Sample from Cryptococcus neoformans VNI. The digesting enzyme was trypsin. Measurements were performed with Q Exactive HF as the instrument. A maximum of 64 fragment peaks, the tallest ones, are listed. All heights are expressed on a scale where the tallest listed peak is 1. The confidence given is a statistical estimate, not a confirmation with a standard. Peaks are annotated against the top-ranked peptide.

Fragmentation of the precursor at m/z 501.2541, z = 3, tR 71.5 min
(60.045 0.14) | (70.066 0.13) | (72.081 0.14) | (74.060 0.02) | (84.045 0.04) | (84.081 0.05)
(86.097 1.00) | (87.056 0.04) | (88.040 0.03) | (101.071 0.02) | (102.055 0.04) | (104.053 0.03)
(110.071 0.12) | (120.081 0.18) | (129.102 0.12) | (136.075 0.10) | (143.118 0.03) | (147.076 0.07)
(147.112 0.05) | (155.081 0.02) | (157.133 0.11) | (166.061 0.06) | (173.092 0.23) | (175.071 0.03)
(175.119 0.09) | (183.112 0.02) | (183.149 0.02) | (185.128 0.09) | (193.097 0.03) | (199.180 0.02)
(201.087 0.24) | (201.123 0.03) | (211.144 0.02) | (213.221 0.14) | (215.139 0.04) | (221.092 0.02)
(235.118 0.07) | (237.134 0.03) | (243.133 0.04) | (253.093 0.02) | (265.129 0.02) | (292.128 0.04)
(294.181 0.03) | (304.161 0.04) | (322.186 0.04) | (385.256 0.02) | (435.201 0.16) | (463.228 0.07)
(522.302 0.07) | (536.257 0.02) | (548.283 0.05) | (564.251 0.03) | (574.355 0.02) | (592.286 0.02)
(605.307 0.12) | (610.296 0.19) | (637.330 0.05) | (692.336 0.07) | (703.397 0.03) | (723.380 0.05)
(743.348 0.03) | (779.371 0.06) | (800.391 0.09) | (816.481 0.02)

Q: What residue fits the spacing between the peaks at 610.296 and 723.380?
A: Between the peaks lies a gap of 113.084, matching leucine or isoleucine (L/I), for which the residue mass is 113.084.

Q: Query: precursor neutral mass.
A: 1500.740 Da, which is the difference m/z − 1.00728 multiplied by 3.

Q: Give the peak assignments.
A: 175.119 -> y1 | 304.161 -> y2 | 435.201 -> y3 | 548.283 -> y4 | 605.307 -> y5 | 692.336 -> y6 | 779.371 -> y7 | 235.118 -> b2 | 463.228 -> b4 | 610.296 -> b5 | 723.380 -> b6 | 592.286 -> b5-H2O | 147.076 -> internal SS-CO | 175.071 -> internal SS | 183.112 -> internal LS-H2O | 201.123 -> internal LS | 60.045 -> immonium S | 70.066 -> immonium P | 72.081 -> immonium V | 84.045 -> immonium E-H2O | 86.097 -> immonium L/I | 102.055 -> immonium E | 104.053 -> immonium M | 110.071 -> immonium H | 120.081 -> immonium F

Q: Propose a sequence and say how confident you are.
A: HPEVFLSSGIMER - secure